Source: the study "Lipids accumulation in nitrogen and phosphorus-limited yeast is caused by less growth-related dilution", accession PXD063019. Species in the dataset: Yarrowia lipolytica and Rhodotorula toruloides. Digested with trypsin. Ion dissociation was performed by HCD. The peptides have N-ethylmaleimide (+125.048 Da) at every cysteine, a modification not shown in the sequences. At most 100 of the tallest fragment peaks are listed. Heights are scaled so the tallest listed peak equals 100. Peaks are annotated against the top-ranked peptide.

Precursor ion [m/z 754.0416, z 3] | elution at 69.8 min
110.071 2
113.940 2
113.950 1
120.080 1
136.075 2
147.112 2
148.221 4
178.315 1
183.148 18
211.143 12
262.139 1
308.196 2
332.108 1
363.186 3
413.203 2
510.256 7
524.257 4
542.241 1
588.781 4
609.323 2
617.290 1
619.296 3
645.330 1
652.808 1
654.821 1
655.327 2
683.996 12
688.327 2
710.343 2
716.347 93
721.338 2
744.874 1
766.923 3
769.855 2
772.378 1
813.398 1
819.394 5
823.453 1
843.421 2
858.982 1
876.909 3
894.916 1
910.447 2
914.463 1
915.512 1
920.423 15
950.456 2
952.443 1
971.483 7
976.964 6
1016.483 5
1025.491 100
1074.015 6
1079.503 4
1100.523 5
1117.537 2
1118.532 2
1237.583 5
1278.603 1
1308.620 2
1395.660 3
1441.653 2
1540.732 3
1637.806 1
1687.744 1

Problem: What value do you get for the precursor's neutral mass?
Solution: The m/z less the proton mass (1.00728), all multiplied by 3, is 2259.103 Da.

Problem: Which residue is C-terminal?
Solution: Lysine [K].

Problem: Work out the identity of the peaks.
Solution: Imm-H 110.071 | Imm-F 120.080 | Imm-Y 136.075 | y1 147.112 | a2 183.148 | b2 211.143 | y2 262.139 | b3 308.196 | SDE internal 332.108 | y3 363.186 | PISD internal 413.203 | y4 510.256 | PISDE internal 542.241 | y5 609.323 | y11^2+ 619.296 | b12^2+ 645.330 | y12^2+ 654.821 | PISDEL internal 655.327 | y19^3+ 683.996 | y20^3+ 716.347 | b15^2+ 744.874 | y6 772.378 | y15^2+ 819.394 | y7 843.421 | y16^2+ 876.909 | y8 914.463 | y17^2+ 920.423 | y9 971.483 | y18^2+ 976.964 | y19-H2O^2+ 1016.483 | y19^2+ 1025.491 | y20^2+ 1074.015 | y10 1100.523 | y11 1237.583 | y12 1308.620 | y13 1395.660

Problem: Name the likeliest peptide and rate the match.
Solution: LPPISDELSAHEGAAYVFTDK
Est. probability: 99%